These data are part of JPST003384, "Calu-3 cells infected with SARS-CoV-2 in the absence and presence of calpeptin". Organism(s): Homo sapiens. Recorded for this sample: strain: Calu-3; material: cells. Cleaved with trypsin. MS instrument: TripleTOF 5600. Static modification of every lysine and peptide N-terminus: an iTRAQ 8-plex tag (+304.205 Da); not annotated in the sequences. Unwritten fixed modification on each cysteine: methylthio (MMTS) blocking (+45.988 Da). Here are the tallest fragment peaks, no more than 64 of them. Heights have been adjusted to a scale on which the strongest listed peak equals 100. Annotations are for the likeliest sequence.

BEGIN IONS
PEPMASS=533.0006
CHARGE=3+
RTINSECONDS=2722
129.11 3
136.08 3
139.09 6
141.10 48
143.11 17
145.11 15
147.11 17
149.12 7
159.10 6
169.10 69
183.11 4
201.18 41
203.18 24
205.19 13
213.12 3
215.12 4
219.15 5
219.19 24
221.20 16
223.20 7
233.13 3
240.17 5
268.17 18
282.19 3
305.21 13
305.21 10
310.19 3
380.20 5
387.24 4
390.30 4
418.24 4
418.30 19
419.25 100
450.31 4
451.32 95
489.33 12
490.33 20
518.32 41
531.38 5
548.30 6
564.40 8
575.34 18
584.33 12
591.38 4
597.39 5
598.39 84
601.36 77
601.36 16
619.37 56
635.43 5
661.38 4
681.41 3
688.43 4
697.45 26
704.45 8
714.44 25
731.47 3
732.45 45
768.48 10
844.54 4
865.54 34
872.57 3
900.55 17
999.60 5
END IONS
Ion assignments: y1 451.32; y2 598.39; y3 697.45; y5 865.54; b1 419.25; b2 518.32; b3 619.37; b4 732.45; b7 999.60; b3-H2O 601.36; b4-H2O 714.44; a2 490.33; a3 591.38; a4 704.45; int. PA-CO 141.10; int. PA 169.10; intact tag 305.21
Top hit: NVTLPAVFK
Posterior probability: 99%
PTMs: only the fixed ones
Share of listed intensity explained: 63%
Bonds covered: 7 of 8